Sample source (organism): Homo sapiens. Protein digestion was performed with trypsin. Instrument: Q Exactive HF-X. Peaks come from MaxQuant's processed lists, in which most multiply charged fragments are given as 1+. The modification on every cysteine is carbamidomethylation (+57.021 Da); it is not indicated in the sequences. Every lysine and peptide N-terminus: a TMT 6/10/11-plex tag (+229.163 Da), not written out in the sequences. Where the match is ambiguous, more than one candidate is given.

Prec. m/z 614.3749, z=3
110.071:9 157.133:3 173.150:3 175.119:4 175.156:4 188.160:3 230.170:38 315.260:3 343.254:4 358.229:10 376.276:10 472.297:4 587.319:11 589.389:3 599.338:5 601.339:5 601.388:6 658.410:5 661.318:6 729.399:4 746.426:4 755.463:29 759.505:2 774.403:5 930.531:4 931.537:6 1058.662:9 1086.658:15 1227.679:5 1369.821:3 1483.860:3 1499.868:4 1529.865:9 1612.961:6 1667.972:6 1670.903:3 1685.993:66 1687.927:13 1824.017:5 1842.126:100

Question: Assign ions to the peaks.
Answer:
  376.28 y(1) +K
  601.39 y(3) +PQ
  658.41 y(4) +G
  755.46 y(5) +P
  1369.82 y(8) +EQK
  343.25 b(1) +L
  472.30 b(2) +E
  601.34 b(3) +E
  729.40 b(4) +Q
  1086.66 b(5) +K
  315.26 a(1)
  1058.66 a(5)
  230.17 cleaved tag

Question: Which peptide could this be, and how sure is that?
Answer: LEEQKPGPQK
Confidence in the match: near certain
Not ruled out: none found

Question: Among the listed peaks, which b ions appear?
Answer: b1, b2, b3, b4 and b5.